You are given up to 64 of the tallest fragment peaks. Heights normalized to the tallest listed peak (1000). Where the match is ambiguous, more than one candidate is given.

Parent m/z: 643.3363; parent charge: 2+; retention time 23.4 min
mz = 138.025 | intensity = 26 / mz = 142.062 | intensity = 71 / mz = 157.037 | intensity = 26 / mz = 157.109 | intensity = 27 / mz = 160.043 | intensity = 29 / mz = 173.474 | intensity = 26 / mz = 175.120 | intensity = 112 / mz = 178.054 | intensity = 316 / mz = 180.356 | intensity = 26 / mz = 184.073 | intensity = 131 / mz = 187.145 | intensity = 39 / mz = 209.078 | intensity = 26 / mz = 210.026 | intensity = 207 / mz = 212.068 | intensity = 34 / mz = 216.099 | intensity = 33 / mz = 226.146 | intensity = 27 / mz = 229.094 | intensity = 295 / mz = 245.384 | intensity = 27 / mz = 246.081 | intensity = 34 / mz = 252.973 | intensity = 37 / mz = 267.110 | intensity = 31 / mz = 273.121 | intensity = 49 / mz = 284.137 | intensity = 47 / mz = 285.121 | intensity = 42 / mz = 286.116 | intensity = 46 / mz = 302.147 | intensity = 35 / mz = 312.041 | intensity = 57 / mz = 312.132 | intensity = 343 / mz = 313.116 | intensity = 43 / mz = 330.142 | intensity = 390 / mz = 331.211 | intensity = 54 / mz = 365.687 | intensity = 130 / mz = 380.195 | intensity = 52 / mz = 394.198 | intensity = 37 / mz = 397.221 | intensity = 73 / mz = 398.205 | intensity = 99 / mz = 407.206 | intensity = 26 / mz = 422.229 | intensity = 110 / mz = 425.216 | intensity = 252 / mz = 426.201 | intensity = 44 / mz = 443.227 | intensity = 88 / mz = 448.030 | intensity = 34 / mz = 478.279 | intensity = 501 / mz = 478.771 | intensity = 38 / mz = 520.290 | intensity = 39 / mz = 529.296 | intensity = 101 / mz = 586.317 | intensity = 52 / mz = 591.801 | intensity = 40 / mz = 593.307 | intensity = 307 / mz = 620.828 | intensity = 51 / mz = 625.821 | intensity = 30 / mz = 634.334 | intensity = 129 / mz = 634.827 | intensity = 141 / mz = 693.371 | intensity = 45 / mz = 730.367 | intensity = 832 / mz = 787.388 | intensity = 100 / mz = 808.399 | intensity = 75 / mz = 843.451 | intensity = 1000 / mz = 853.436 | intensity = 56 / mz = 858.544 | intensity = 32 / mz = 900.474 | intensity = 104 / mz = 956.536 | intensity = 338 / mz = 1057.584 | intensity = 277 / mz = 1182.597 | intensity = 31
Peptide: (+57.02)-GNTIIHDFGVR [moderate]
Assigned peaks: [(157.109, "y1-H2O"), (175.120, "y1"), (212.068, "b2-NH3"), (216.099, "int. NT"), (229.094, "b2"), (302.147, "a3"), (312.132, "b3-H2O"), (313.116, "b3-NH3"), (330.142, "b3"), (331.211, "y3"), (365.687, "y6^2"), (422.229, "y7^2"), (425.216, "b4-H2O"), (426.201, "b4-NH3"), (443.227, "b4"), (478.279, "y4"), (478.771, "y8^2"), (520.290, "y9-H2O^2"), (529.296, "y9^2"), (586.317, "y10^2"), (593.307, "y5"), (634.334, "parent-H2O^2"), (634.827, "parent-NH3^2"), (693.371, "b6"), (730.367, "y6"), (808.399, "b7"), (843.451, "y7"), (956.536, "y8"), (1057.584, "y9")]

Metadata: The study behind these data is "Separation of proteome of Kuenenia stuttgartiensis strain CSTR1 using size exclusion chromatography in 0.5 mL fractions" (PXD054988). Derived from Candidatus Kuenenia stuttgartensis. Digestion enzyme: trypsin. Acquisition: HCD on Orbitrap Fusion.